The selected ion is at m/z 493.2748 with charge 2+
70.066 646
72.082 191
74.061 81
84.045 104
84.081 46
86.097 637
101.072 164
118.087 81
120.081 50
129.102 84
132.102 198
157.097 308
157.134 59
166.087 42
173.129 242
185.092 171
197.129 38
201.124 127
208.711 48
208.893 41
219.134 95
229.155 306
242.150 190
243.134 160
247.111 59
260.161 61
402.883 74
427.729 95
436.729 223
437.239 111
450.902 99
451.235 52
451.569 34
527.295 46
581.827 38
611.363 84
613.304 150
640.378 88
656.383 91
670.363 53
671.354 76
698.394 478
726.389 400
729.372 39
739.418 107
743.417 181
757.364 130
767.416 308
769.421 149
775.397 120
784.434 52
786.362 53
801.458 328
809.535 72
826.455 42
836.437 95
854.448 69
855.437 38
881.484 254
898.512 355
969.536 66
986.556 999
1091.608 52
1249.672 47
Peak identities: y1 132.102, y2 260.161, y7 801.458, y8 898.512, b2 185.092, b6 613.304, b7 726.389, b8 854.448, b8++ 427.729, y2-H2O 242.150, y2-NH3 243.134, y5-NH3 640.378, y7-NH3 784.434, y8-NH3 881.484, b8-H2O 836.437, a2 157.097, a7 698.394, a8 826.455, imm(P) 70.066, imm(Q-NH3) 84.045, imm(L/I) 86.097, imm(Q) 101.072
Candidate peptides:
1. SPGSRQIQL (0.99)
Theoretical neutral mass: 984.5352 Da | Error: -0.2 ppm | Intensity explained: 51% | Bond coverage: 5 of 8 | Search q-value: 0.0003 | Residues whose order the peaks leave open: G3-Q6

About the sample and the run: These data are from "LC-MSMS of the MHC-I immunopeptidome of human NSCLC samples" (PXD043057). The biological source of the sample is Homo sapiens. The sample: material: lung tumor tissue; clinical group: non-small cell lung carcinoma; extract: MHC class I immunoprecipitation (W6/32), eluted peptides. The spectra come from peptides that were not subjected to protease digestion. Which instrument? orbitrap.